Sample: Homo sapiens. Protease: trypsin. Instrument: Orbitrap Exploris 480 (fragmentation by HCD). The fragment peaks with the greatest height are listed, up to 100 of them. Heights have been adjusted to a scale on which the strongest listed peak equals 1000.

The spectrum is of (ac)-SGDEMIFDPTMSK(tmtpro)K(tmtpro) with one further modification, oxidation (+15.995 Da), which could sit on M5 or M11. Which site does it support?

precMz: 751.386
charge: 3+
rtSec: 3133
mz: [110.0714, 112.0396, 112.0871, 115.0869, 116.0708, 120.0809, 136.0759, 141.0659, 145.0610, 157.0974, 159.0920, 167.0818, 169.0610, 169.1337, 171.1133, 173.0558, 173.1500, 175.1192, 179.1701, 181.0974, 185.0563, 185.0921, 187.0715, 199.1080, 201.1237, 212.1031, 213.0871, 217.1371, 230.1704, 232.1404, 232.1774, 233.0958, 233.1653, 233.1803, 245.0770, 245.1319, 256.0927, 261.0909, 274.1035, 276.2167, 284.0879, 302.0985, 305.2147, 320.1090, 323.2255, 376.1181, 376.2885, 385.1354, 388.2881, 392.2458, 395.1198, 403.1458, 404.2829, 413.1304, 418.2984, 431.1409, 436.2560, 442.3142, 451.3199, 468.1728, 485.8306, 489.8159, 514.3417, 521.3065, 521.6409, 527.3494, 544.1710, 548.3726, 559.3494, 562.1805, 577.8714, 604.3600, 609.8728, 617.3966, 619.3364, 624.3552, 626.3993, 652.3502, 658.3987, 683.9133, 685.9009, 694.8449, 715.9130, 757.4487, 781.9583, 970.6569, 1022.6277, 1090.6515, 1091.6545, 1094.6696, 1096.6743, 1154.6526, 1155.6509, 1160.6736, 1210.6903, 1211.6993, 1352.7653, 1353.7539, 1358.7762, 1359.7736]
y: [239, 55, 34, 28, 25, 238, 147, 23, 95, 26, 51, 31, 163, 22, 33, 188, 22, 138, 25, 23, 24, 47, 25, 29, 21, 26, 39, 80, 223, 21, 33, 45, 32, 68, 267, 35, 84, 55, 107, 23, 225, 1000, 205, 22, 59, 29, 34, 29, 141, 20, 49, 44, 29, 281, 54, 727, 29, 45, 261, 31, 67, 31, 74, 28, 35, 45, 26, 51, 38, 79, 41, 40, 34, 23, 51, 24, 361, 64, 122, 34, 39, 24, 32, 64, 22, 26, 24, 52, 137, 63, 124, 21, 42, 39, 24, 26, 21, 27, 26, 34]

M11 accounts for y4^2+ at 559.3494, b5 at 562.1805 and y6^2+ at 658.3987, which M5 cannot do. The modification is located at M11, i.e. (ac)-SGDEMIFDPTM(ox)SK(tmtpro)K(tmtpro).

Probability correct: 99%
Assignments: immonium F 120.0809, internal GD-28 145.0610, b2-18 169.0610, internal PT-28 171.1133, internal GD 173.0558, internal PT-18 181.0974, internal DP-28 185.0921, b2 187.0715, internal PT 199.1080, internal DP 213.0871, internal MI-28 217.1371, internal EM-28 233.0958, internal DE 245.0770, internal MI 245.1319, internal EM 261.0909, a3 274.1035, b3-18 284.0879, b3 302.0985, cleaved tag 305.2147, internal DEM 376.1181, a4 403.1458, b4-18 413.1304, b4 431.1409, y2^2+ 442.3142, y1 451.3199, y3^2+ 485.8306, y4-64^2+ 527.3494, b5-18 544.1710, y4^2+ 559.3494, b5 562.1805, y5-64^2+ 577.8714, y5^2+ 609.8728, y6-64^2+ 626.3993, y6^2+ 658.3987, y7-64^2+ 683.9133, y7^2+ 715.9130, y3 970.6569